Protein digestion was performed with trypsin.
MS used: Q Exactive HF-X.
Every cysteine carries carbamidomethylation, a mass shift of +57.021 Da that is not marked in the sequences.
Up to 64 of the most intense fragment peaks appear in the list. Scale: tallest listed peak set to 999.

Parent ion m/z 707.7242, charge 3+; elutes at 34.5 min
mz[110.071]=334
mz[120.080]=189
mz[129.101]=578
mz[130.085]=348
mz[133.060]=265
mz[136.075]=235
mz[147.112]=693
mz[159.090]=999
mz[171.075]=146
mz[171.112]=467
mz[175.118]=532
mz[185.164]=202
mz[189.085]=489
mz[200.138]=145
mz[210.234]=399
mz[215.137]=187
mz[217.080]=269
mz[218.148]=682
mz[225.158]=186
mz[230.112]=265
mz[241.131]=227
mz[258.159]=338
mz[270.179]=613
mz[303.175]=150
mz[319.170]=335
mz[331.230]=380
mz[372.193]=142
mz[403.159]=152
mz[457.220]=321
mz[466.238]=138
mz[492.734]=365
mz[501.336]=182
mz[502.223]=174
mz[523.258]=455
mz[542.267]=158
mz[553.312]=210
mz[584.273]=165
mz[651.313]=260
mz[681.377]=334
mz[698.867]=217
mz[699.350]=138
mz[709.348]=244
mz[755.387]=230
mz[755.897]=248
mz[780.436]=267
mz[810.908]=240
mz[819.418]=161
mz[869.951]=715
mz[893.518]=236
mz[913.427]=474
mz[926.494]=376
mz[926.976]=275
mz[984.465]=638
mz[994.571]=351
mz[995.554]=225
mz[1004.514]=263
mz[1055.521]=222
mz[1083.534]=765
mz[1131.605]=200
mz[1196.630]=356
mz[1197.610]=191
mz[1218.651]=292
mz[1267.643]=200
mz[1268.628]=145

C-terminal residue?
Arginine, R.

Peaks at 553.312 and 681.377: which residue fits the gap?
Observed difference: 128.065. Matching residue: glutamine (Q). Residue mass: 128.059.

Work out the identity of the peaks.
110.071 immonium H, 136.075 immonium Y, 171.112 b(2)+, 175.118 y(1)+, 270.179 b(3)+, 303.175 y(2)+, 553.312 y(4)+, 681.377 y(5)+, 755.387 y(12)++, 780.436 y(6)+, 810.908 y(13)-NH3++, 819.418 y(13)++, 869.951 y(14)++, 893.518 y(7)+, 926.494 y(15)++, 994.571 y(8)+, 995.554 y(17)-H2O++, 1004.514 y(17)++, 1218.651 y(10)+

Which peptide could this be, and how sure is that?
IGVITQYQSHTLVQHIQR
Certainty: secure

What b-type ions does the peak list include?
b2 and b3.

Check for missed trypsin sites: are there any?
No missed sites.